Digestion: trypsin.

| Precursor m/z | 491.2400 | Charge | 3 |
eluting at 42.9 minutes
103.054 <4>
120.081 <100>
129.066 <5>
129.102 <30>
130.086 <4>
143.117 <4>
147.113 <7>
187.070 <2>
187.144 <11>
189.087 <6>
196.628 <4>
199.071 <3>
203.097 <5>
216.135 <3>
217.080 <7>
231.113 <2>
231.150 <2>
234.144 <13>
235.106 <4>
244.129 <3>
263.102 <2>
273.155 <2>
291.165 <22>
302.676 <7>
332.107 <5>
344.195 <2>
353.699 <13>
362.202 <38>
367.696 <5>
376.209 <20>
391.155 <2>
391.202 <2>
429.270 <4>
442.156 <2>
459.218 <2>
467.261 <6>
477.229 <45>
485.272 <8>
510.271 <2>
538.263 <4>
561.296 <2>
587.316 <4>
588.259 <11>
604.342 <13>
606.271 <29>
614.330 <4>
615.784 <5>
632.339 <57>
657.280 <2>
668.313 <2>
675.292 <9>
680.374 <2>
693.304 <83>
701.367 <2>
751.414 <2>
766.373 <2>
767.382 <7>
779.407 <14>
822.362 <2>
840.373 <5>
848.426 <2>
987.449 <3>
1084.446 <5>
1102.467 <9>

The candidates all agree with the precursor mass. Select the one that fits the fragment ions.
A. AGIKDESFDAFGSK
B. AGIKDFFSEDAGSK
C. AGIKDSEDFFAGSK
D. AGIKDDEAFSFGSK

B

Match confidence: secure
Ion assignments:
mz,ion
120.081,F immonium
129.066,b2
129.102,y1-H2O
130.086,y1-NH3
147.113,y1
187.070,internal-DA
189.087,internal-SE-CO
199.071,internal-SE-H2O
216.135,y2-H2O
217.080,internal-SE
234.144,y2
235.106,internal-FS
244.129,internal-KD
263.102,internal-DF
273.155,y3-H2O
291.165,y3
332.107,internal-SED
344.195,y4-H2O
362.202,y4
459.218,y5-H2O
467.261,b5-H2O
477.229,y5
485.272,b5
538.263,internal-KDFF
588.259,y6-H2O
604.342,a6
606.271,y6
614.330,b6-H2O
615.784,y11^2
632.339,b6
675.292,y7-H2O
693.304,y7
751.414,a7
779.407,b7
822.362,y8-H2O
840.373,y8
848.426,b8-H2O
987.449,y9
1102.467,y10